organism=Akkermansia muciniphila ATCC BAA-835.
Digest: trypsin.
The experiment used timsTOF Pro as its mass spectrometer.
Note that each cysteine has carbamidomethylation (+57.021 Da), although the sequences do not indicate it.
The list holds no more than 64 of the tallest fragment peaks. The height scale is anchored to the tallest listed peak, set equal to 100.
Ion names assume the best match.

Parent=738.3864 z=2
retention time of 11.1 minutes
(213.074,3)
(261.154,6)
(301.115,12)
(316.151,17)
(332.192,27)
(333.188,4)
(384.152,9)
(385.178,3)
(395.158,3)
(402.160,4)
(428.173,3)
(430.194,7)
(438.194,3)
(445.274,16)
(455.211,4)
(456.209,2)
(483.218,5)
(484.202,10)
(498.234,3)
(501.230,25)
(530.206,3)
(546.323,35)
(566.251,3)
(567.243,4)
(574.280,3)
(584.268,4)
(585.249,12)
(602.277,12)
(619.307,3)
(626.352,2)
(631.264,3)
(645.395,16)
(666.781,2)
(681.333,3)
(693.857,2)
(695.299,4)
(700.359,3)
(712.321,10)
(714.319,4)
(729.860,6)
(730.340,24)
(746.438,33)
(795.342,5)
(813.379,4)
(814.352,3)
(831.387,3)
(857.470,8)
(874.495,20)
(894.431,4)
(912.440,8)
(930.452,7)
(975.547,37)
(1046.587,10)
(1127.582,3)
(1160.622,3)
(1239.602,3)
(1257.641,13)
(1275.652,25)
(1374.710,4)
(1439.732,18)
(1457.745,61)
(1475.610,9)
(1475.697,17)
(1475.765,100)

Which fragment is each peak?
261.154 y2 +NK, 332.192 y3 +A, 445.274 y4 +I, 546.323 y5 +T, 645.395 y6 +V, 746.438 y7 +T, 874.495 y8 +Q, 975.547 y9 +T, 1046.587 y10 +A, 1160.622 y11 +N, 1275.652 y12 +D, 1374.710 y13 +V, 316.151 b3 +TVD, 430.194 b4 +N, 501.230 b5 +A, 602.277 b6 +T, 730.340 b7 +Q, 831.387 b8 +T, 930.452 b9 +V, 857.470 y8-NH3, 1257.641 y12-H2O, 483.218 b5-H2O, 484.202 b5-NH3, 584.268 b6-H2O, 585.249 b6-NH3, 712.321 b7-H2O, 813.379 b8-H2O, 814.352 b8-NH3, 912.440 b9-H2O, 574.280 a6, 1475.765 precursor, 301.115 int(DNA), 402.160 int(DNAT)

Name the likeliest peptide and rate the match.
TVDNATQTVTIANK
Assignment confidence: almost certain

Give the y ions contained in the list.
y2, y3, y4, y5, y6, y7, y8, y9, y10, y11, y12 and y13.

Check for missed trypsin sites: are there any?
Missed sites: 0.